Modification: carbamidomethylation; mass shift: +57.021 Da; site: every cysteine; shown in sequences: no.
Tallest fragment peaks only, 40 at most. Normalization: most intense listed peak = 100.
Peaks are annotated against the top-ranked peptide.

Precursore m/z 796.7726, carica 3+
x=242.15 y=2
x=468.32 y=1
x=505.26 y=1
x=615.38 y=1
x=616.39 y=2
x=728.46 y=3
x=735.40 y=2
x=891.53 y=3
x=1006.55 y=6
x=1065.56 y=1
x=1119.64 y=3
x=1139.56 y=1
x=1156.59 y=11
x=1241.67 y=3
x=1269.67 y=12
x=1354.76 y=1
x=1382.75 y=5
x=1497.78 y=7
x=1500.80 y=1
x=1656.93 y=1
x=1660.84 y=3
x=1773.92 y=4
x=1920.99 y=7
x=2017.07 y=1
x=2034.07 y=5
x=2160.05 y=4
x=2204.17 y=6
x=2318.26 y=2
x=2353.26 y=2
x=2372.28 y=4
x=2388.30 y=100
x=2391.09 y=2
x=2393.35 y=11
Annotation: {"615.38": "y5", "728.46": "y6", "891.53": "y7", "1006.55": "y8", "1119.64": "y9", "1920.99": "y17", "2034.07": "y18", "2204.17": "y20", "735.40": "y20+++", "242.15": "b3", "468.32": "b5", "1156.59": "b12", "1269.67": "b13", "1382.75": "b14", "1497.78": "b15", "1660.84": "b16", "1773.92": "b17", "1139.56": "b12-NH3", "1241.67": "a13", "1354.76": "a14", "2388.30": "precursor", "505.26": "internal-IIDY"}
Best hit: ALGLIHANHGGDIIDYLLNQLK (confidence 90%)
Modifications: none
Calculated monoisotopic mass: 2387.2961 Da
Error: -0.1 ppm
Intensity explained: 86%
From protein: 26S proteasome non-ATPase regulatory subunit 1 (Psmd1, Q3TXS7)
Residues: 445-466
Taxon: Mus musculus
Residues the ladder does not order: A1-L2, H6-D12, L18-K22

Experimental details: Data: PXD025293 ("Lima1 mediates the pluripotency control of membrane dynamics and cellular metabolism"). The sample was prepared from Mus musculus. Sample conditions: treatment: proximity-dependent biotinylation of Lima1 interactors; extract: anti-biotin antibody enrichment of biotinylated peptides. Protein digestion was performed with trypsin. The spectra were recorded on timsTOF Pro. Fragment peaks have been charge-reduced to 1+ wherever their charge could be determined.